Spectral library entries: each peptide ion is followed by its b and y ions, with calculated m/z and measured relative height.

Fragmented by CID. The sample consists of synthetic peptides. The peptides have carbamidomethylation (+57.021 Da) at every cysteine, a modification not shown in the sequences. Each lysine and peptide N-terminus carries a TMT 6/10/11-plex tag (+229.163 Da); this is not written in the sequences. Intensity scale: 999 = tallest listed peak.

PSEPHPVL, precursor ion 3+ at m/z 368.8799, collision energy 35
132.1019  78 "y1+" | 327.2230  22 "b1+" | 328.2231  100 "y3+" | 346.1923  33 "y6++" | 389.7083  244 "y7++" | 414.2550  11 "b2+" | 437.7346  100 "b6++" | 487.2689  999 "b7++"
543.2976  22 "b3+" | 562.3348  22 "y5+"

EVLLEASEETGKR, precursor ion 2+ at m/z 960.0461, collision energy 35
359.2128  440 "b1+" | 458.2812  599 "b2+" | 518.2852  10 "y7++" | 532.3768  40 "y2+" | 553.8038  100 "y8++" | 571.3653  789 "b3+" | 589.3983  130 "y3+" | 618.3251  70 "y9++"
674.8671  60 "y10++" | 684.4493  679 "b4+" | 690.4460  509 "y4+" | 780.9434  270 "y12++" | 813.4919  999 "b5+" | 819.4886  410 "y5+" | 872.9903  470 "b12++" | 884.5291  519 "b6+"
948.5312  90 "y6+" | 971.5611  110 "b7+" | 1035.5632  430 "y7+" | 1100.6036  250 "b8+" | 1106.6003  879 "y8+" | 1229.6462  370 "b9+" | 1235.6429  609 "y9+" | 1330.6940  110 "b10+"
1348.7269  579 "y10+" | 1387.7155  30 "b11+" | 1461.8110  440 "y11+" | 1560.8794  260 "y12+" | 1744.9733  330 "b12+"

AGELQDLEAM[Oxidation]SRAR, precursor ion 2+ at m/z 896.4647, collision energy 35
301.2073  10 "b1+" | 358.2288  10 "b2+" | 402.2572  10 "y3+" | 487.2714  110 "b3+" | 489.2892  20 "y4+" | 600.3555  20 "b4+" | 653.3326  60 "y11++" | 707.3617  110 "y6+"
717.8539  10 "y12++" | 728.4140  60 "b5+" | 746.3646  40 "y13++" | 773.8903  20 "b12++" | 809.4088  50 "b13++" | 836.4043  20 "y7+" | 843.4410  999 "b6+" | 949.4884  400 "y8+"
956.5250  30 "b7+" | 1064.5153  20 "y9+" | 1085.5676  210 "b8+" | 1156.6047  30 "b9+" | 1192.5739  10 "y10+" | 1303.6401  10 "b10+" | 1305.6580  50 "y11+" | 1617.8104  40 "b13+"

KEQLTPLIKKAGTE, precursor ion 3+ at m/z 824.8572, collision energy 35
358.7390  131 "b2++" | 422.7683  237 "b3++" | 479.3103  237 "b4++" | 529.8342  394 "b5++" | 546.3448  105 "y6++" | 578.3605  105 "b6++" | 587.4281  210 "b1+" | 602.8869  184 "y7++"
634.9026  263 "b7++" | 659.4290  53 "y8++" | 691.4446  158 "b8++" | 707.9553  999 "y9++" | 716.4707  289 "b2+" | 734.4246  315 "y5+" | 758.4792  184 "y10++" | 844.5293  158 "b3+"
870.0735  526 "b9++" | 879.0505  210 "y12++" | 943.5718  210 "y13++" | 957.6133  315 "b4+" | 1048.7025  79 "b10++" | 1058.6610  394 "b5+" | 1084.2211  79 "b11++" | 1091.6825  342 "y6+"
1112.7318  79 "b12++" | 1163.2556  26 "b13++" | 1204.7666  131 "y7+" | 1268.7979  79 "b7+" | 1317.8506  53 "y8+" | 1381.8820  105 "b8+" | 1414.9033  342 "y9+" | 1515.9510  79 "y10+"

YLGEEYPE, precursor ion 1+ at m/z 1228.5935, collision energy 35
393.2336  40 "b1+" | 506.3176  60 "b2+" | 563.3391  40 "b3+" | 692.3817  160 "b4+" | 821.4243  589 "b5+" | 984.4876  999 "b6+" | 1081.5403  50 "b7+"

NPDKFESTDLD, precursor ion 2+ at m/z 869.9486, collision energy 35
344.2131  60 "b1+" | 530.8132  30 "b5++" | 556.2928  170 "b3+" | 595.3345  140 "b6++" | 638.8505  20 "b7++" | 689.3744  40 "b8++" | 698.3457  30 "y10++" | 746.8878  999 "b9++"
803.4299  240 "b10++" | 826.3465  20 "y7+" | 913.5507  10 "b4+" | 1060.6191  10 "b5+" | 1183.6044  100 "y8+" | 1395.6841  60 "y10+"